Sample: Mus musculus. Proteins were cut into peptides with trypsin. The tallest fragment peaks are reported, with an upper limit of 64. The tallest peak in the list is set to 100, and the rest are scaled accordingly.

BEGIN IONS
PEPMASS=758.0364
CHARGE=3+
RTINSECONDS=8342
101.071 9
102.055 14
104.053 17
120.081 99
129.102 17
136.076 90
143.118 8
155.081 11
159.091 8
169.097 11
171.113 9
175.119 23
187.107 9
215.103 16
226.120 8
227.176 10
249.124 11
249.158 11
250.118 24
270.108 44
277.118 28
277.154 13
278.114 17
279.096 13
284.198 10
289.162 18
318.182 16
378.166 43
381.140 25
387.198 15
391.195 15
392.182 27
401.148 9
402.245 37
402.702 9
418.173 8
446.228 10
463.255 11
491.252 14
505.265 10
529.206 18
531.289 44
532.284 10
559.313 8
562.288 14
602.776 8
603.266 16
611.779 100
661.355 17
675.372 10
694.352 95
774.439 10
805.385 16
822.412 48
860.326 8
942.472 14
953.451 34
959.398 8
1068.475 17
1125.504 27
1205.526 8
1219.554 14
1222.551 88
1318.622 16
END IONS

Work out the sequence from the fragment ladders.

The uncharged mass of the precursor at m/z 758.0364 (3+) is 2271.087 Da.

y ladder, read from the C-terminal end, beginning with water plus a proton (19.018):
y1 175.119: +156.101 = R
y2 289.162: +114.043 = N
y3 402.245: +113.083 = L/I
y4 531.289: +129.044 = E
y5 694.352: +163.063 = Y
y6 822.412: +128.060 = Q
y7 953.451: +131.039 = M
y8 1068.475: +115.024 = D
y9 1125.504: +57.029 = G
y10 1222.551: +97.047 = P
Gap from the last y ion to MH+: 1049.54 = a gap, not read here

b ladder as read from the N-terminus, with a proton (1.007) as the base:
b2 215.103: +214.096 = a gap (could be D + V, in either order)
b3 378.166: +163.063 = Y
b4 491.252: +113.086 = L/I
b6 661.355: +170.103 = a gap (could be A + V, or G + L/I, in either order)
b7 774.439: +113.084 = L/I

The complement of y 1222.551 lies 276.11 from b 774.439: a gap (could be E + F, in either order)

Partial sequence: (214.096 Da)YL(170.103 Da)L(276.11 Da)PGDMQYELNR. L = Leu or Ile.

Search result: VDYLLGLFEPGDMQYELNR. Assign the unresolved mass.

The gap of 214.096 is VD, calculated 214.095.
The gap of 170.103 is LG, calculated 170.106.
The gap of 276.11 is FE, calculated 276.111.
The whole peptide comes to 2271.088 Da, against 2271.087 measured.

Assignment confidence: 99%
Peaks accounted for: 611.779: y10²⁺; 120.081: F immonium; 694.352: y5; 136.076: Y immonium; 1222.551: y10; 822.412: y6; 531.289: y4; 270.108: internal PGD; 378.166: b3; 402.245: y3; 953.451: y7; 277.118: internal FE; 1125.504: y9; 392.182: internal DYL; 175.119: y1; 289.162: y2; 529.206: internal PGDMQ; 661.355: b6; 1068.475: y8; 104.053: M immonium; 805.385: y6-NH3; 603.266: y10-NH3²⁺; 318.182: internal GLF; 215.103: b2; 102.055: E immonium; 491.252: b4; 277.154: internal YL; 279.096: internal DY; 249.124: internal FE-CO; 155.081: internal PG; 463.255: a4; 249.158: internal YL-CO; 774.439: b7; 284.198: internal LLG; 505.265: internal DYLL; 227.176: internal LL; 187.107: a2; 171.113: internal LG; 401.148: internal PGDM; 101.071: Q immonium; 402.702: y6-H2O²⁺; 143.118: internal LG-CO; 1205.526: y10-NH3; 602.776: y10-H2O²⁺